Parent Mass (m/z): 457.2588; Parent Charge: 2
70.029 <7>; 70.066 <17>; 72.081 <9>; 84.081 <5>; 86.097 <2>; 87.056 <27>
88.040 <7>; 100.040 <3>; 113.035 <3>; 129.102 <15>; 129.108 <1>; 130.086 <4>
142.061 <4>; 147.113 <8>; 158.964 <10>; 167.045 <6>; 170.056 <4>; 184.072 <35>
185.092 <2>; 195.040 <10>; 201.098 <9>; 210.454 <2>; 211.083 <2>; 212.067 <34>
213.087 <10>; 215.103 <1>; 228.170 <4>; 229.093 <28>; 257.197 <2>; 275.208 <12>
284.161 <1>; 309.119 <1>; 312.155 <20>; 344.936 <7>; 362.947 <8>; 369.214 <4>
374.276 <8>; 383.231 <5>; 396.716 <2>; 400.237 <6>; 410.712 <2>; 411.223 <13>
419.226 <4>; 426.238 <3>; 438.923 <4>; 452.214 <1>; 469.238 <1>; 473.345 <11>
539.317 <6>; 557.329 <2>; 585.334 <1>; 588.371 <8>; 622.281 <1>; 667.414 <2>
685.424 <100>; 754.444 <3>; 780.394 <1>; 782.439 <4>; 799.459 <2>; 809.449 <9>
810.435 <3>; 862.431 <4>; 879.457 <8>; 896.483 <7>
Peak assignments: 147.113 -> y1+ +K; 275.208 -> y2+ +K; 374.276 -> y3+ +V; 473.345 -> y4+ +V; 588.371 -> y5+ +D; 685.424 -> y6+ +P; 799.459 -> y7+ +N; 400.237 -> y7++; 229.093 -> b2+ +NN; 129.102 -> y1-H2O+; 130.086 -> y1-NH3+; 257.197 -> y2-H2O+; 667.414 -> y6-H2O+; 782.439 -> y7-NH3+; 211.083 -> b2-H2O+; 212.067 -> b2-NH3+; 309.119 -> b3-NH3+; 622.281 -> b6-NH3+; 87.056 -> a1+; 201.098 -> a2+; 185.092 -> PD-CO internal; 213.087 -> PD internal; 215.103 -> DV internal; 228.170 -> VK internal; 312.155 -> PDV internal; 411.223 -> PDVV internal; 539.317 -> PDVVK internal; 70.066 -> P immonium; 72.081 -> V immonium; 84.081 -> K-NH3 immonium; 88.040 -> D immonium
Peptide call: NNPDVVKK (99%)
Mods: none; Elemental formula: C39H68N12O13; Theoretical neutral mass: 912.5029 Da; Matched intensity: 69%; Bonds covered: 7 of 7; Source protein: ABC uptake transporter, substrate-binding protein (NVIE_024150, A0A060HND3); Location: 258-265; Residues whose order the peaks leave open: none

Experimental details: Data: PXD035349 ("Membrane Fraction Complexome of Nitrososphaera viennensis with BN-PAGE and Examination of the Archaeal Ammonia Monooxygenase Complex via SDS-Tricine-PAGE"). Taxonomy: Nitrososphaera viennensis EN76. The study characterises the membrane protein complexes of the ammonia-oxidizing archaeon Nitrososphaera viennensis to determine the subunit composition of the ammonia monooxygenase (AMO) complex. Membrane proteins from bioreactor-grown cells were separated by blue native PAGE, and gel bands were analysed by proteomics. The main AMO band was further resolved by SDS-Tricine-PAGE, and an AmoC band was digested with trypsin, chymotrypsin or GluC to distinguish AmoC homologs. Sample conditions: strain: EN76; material: membrane fraction; medium: freshwater medium with ammonium chloride and pyruvate; setting: continuous bioreactor culture; extract: n-dodecyl-beta-D-maltoside solubilised membrane proteins, gel bands. Proteins were digested with trypsin. Instrument: Q Exactive HF. Peaks come from MaxQuant's processed lists, in which most multiply charged fragments are given as 1+.